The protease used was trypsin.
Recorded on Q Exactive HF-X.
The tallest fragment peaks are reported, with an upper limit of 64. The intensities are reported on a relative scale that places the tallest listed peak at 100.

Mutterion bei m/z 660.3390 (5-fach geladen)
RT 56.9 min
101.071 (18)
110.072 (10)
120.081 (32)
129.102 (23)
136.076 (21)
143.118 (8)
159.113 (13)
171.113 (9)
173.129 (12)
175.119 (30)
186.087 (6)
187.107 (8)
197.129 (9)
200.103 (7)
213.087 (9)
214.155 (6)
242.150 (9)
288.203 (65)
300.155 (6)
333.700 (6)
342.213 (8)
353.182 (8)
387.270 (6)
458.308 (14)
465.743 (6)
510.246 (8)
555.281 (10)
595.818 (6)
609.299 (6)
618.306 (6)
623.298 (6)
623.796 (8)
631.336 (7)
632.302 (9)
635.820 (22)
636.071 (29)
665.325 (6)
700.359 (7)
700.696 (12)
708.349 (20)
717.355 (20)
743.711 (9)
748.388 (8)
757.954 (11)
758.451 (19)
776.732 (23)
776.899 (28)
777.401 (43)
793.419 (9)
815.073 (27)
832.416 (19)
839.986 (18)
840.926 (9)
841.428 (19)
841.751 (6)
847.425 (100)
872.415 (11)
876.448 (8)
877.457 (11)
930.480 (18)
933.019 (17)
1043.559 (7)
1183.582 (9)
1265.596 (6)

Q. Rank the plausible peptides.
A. QLQESLSHNPELGLAQGSFAFIHKDFDIR
Assignment confidence: 0.99

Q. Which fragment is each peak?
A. {"101.07": "a1", "110.07": "H immonium", "120.08": "F immonium", "143.12": "int. LG-CO", "171.11": "int. LG", "175.12": "y1", "186.09": "int. QG", "200.10": "int. AQ", "214.16": "a2", "242.15": "b2", "288.20": "y2", "300.16": "int. ELG", "342.21": "a3", "353.18": "b3-NH3", "465.74": "y7 2+", "510.25": "b9-H2O 2+", "595.82": "y9 2+", "623.30": "b11-H2O 2+", "623.80": "b11-H2O 2+ M+1", "631.34": "y10 2+", "632.30": "b11 2+", "665.33": "y5", "708.35": "b13-H2O 2+", "717.36": "b13 2+", "748.39": "y12 2+", "776.90": "y13 2+", "777.40": "y13 2+ M+1", "793.42": "y6", "832.42": "y14-NH3 2+", "840.93": "y14 2+", "876.45": "y15 2+", "930.48": "y7", "1043.56": "y8"}

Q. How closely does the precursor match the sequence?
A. Calc. m/z 660.3388, error +0.2 ppm.

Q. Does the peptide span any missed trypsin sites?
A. The missed-cleavage count is 1, with no cut after K24.

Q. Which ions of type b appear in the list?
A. b2, b11 and b13.